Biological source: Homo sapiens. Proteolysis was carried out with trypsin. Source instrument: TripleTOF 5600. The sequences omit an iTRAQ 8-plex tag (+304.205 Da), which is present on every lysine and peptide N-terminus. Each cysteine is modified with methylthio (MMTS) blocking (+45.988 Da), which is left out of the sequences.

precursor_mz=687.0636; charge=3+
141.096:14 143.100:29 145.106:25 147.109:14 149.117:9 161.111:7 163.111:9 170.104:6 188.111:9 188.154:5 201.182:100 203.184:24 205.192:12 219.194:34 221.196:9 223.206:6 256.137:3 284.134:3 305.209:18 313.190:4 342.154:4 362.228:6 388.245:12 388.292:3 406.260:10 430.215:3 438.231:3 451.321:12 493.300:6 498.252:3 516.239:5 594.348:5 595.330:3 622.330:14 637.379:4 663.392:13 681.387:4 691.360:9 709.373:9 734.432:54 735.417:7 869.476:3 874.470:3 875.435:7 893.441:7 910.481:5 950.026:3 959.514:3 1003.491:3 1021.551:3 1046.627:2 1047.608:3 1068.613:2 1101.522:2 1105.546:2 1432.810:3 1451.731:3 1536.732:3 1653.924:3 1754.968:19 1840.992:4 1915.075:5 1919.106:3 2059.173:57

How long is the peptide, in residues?
Peptide length = 11 residues.

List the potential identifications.
TSESPSKPGEK
Probability: 0.99

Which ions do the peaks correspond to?
precursor at 2059.173; y4 at 734.432; b3 at 622.330; b7²⁺ at 663.392; y1 at 451.321; b1 at 406.260; b4 at 709.373; b4-H2O at 691.360; b6 at 893.441; b6-H2O at 875.435; b2 at 493.300; a3 at 594.348; y3 at 637.379; precursor-NH3³⁺ at 681.387; y10 at 1653.924

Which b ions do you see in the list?
b1, b2, b3, b4, b6 and b7.

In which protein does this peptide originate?
Isoform 5 of Calpastatin (CAST, P20810-5), residues 31 to 41.